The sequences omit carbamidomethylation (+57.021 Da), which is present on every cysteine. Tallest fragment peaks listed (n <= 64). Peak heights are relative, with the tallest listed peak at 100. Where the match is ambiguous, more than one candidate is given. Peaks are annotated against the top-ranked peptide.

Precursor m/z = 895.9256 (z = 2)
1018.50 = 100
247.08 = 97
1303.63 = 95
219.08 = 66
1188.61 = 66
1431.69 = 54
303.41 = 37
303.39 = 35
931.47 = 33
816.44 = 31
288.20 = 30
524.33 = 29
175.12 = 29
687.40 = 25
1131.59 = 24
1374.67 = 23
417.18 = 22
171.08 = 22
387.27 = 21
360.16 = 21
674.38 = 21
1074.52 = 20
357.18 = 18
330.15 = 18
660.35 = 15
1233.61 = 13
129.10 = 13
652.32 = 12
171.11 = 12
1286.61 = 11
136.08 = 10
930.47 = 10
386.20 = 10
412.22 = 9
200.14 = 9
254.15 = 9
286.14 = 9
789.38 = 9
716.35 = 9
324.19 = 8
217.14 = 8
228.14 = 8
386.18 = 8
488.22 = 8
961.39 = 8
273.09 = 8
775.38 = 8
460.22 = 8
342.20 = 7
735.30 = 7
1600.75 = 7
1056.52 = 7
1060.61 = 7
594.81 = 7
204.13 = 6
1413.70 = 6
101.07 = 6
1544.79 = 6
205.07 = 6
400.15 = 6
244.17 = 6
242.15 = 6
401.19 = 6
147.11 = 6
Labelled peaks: 175.12 [y1]; 288.20 [y2]; 387.27 [y3]; 524.33 [y4]; 687.40 [y5]; 816.44 [y6]; 931.47 [y7]; 1018.50 [y8]; 1131.59 [y9]; 1188.61 [y10]; 594.81 [y10^2]; 1303.63 [y11]; 652.32 [y11^2]; 1374.67 [y12]; 1431.69 [y13]; 716.35 [y13^2]; 1544.79 [y14]; 247.08 [b2]; 360.16 [b3]; 417.18 [b4]; 488.22 [b5]; 1286.61 [y11-NH3]; 219.08 [a2]; 460.22 [a5]; 171.11 [int(LG)]; 242.15 [int(LGA)]; 286.14 [int(N[+0.9840]GI)]; 357.18 [int(LGAN[+0.9840])]; 136.08 [Y immonium]
Peptide: DMLGAN[+0.9840]GISDEYHVIR
Assignment confidence: 0.99
Modifications: deamidation on N6; Formula: C76H119N21O27S; Matched intensity: 69%; Bond coverage: 14 of 15; Protein's organism: Drosophila melanogaster; Order taken from the database: D1-M2

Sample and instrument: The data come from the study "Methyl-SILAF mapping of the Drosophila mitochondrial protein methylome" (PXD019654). The origin of the sample is Drosophila melanogaster. The sample was digested using trypsin. Spectra were acquired by HCD fragmentation.